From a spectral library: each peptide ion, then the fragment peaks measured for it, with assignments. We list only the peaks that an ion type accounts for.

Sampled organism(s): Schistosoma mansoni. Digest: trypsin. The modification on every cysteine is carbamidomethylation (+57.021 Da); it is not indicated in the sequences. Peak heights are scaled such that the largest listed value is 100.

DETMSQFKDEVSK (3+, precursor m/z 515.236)
120.081;14 [imm. F]
129.102;46 [y1-H2O]
130.086;21 [y1-NH3]
147.113;24 [y1]
205.101;35 [TM-CO internal]
216.098;15 [SQ internal]
216.134;15 [y2-H2O]
217.082;100 [a2]
233.095;15 [TM internal]
234.145;39 [y2]
245.077;45 [b2]
276.171;3 [FK internal]
333.213;10 [y3]
344.145;3 [DEV internal]
346.125;8 [b3]
444.246;7 [y4-H2O]
462.256;12 [y4]
472.240;3 [KDEV internal]
534.272;3 [y9++]
559.274;3 [y5-H2O]
577.284;17 [y5]
705.378;22 [y6]
852.449;46 [y7]
963.481;4 [y8-NH3]
1067.545;23 [y9]
Estimated probability: 0.99

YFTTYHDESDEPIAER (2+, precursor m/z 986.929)
136.073;37 [imm. Y]
175.119;54 [y1]
185.092;11 [TT-H2O internal]
203.102;11 [TT internal]
253.093;14 [HD internal]
283.144;47 [a2]
301.128;7 [YH internal]
304.164;9 [y2]
311.139;30 [b2]
358.172;4 [y3-NH3]
375.198;8 [y3]
412.185;6 [b3]
495.222;12 [b4-H2O]
585.336;71 [y5]
649.285;22 [y11++]
714.375;71 [y6]
829.392;5 [y7]
916.437;41 [y8]
1045.482;65 [y9]
1160.510;100 [y10]
1297.563;46 [y11]
1460.615;16 [y12]
1561.658;11 [y13]
1662.734;8 [y14]
Estimated probability: 0.99

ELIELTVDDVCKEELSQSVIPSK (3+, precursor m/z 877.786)
185.092;5 [PS internal]
199.180;4 [LI-CO internal]
201.124;3 [TV internal]
215.139;54 [a2]
216.098;4 [SQ internal]
216.134;2 [y2-H2O]
225.123;9 [b2-H2O]
227.176;2 [LI internal]
234.145;15 [y2]
243.134;60 [b2]
289.133;4 [CK internal]
310.212;8 [VIP internal]
313.187;6 [y3-H2O]
330.129;2 [VDD internal]
331.198;100 [y3]
338.207;16 [b3-H2O]
356.218;9 [b3]
372.177;4 [EEL internal]
431.177;2 [TVDD internal]
444.282;18 [y4]
457.267;4 [a4]
467.250;8 [b4-H2O]
485.261;8 [b4]
490.160;2 [DDVC internal]
630.383;5 [y6]
681.385;3 [b6-H2O]
845.472;12 [y8]
958.554;5 [y9]
1087.595;5 [y10]
1216.644;6 [y11]
1344.733;3 [y12]
1504.770;7 [y13]
Estimated probability: 0.99

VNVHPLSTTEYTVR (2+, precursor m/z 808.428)
136.076;2 [imm. Y]
175.119;7 [y1]
183.149;1 [PL-CO internal]
209.140;4 [VH-CO internal]
211.144;1 [PL internal]
214.119;10 [b2]
235.119;3 [HP internal]
237.135;3 [VH internal]
313.188;1 [b3]
351.178;1 [NVH internal]
422.252;12 [a4]
450.246;9 [b4]
538.300;3 [y4]
869.438;3 [y7]
956.467;9 [y8]
1069.556;9 [y9]
1148.591;4 [y10-H2O]
1166.609;100 [y10]
1303.660;6 [y11]
Estimated probability: 0.99